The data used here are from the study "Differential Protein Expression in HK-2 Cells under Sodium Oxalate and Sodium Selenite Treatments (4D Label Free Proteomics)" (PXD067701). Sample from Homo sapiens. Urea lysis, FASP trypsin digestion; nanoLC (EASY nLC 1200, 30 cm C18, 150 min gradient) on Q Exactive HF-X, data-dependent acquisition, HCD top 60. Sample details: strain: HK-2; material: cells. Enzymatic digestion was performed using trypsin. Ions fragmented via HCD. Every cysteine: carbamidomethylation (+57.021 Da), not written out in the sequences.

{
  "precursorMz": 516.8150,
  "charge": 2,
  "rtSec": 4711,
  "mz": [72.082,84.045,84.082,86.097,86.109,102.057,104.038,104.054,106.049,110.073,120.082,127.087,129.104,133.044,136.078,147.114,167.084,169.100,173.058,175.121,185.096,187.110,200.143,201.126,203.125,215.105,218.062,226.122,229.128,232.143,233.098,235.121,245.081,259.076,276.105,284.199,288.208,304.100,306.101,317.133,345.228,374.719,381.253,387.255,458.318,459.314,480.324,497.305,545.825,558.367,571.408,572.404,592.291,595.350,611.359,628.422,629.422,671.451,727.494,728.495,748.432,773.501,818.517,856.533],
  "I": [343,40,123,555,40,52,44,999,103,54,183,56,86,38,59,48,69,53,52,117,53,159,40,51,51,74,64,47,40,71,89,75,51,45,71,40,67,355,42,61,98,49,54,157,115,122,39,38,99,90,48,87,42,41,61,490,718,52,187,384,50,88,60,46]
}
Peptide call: DVFIIGAVAK
How sure: possible, 45%
Close rivals: n/a
Peak identities: 147.114 y1 | 558.367 y6 | 671.451 y7 | 818.517 y8 | 215.105 b2 | 129.104 y1-18 | 200.143 y2-18 | 201.126 y2-17 | 187.110 a2 | 284.199 int. IIG | 72.082 imm(V) | 84.082 imm(K-17) | 86.097 imm(L/I) | 120.082 imm(F)